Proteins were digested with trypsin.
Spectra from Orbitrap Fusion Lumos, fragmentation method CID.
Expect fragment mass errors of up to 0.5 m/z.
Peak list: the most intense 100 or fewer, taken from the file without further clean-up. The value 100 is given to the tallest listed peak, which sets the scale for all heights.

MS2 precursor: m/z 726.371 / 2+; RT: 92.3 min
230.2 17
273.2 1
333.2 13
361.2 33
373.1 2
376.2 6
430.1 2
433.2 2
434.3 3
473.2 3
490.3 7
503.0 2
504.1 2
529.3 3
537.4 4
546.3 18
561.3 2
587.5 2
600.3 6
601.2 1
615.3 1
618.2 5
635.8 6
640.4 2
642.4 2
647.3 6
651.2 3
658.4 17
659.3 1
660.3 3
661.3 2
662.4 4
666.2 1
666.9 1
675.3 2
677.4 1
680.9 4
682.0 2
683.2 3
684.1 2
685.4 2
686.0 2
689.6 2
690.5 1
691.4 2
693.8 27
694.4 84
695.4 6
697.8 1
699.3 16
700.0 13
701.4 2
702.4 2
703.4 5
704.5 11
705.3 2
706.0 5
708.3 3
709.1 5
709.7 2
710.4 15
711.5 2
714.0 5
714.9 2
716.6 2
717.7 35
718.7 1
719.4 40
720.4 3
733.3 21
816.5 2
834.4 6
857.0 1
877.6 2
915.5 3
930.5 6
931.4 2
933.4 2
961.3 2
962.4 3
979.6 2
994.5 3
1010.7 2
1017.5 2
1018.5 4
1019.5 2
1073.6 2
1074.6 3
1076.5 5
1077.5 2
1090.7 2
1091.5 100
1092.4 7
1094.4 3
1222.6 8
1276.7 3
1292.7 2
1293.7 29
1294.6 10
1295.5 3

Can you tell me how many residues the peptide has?
The peptide has 8 residues.

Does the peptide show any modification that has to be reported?
Yes, namely a TMT 6/10/11-plex tag on the N-terminus, carbamidomethylation on C3 and a TMT 6/10/11-plex tag on K8.

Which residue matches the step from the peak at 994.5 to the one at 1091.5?
That is a gap of 97.0, so it matches proline (P) (residue mass 97.1).

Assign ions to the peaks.
333.2 → a1
361.2 → b1
376.2 → y1
490.3 → y2
546.3 → y7^2
618.2 → b3
701.4 → y4-H2O
717.7 → parent-H2O^2
719.4 → y4
720.4 → y4 isotope
733.3 → b4
962.4 → b6
994.5 → y6
1074.6 → y7-NH3
1076.5 → b7
1077.5 → b7 isotope
1091.5 → y7
1092.4 → y7 isotope

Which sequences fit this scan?
(+229.16)-MPC(+57.02)DTQNK(+229.16) 99%

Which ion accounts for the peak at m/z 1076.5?
Peak m/z 1076.5 -> b7: the first 7 residues (MPCDTQN), charge 1+.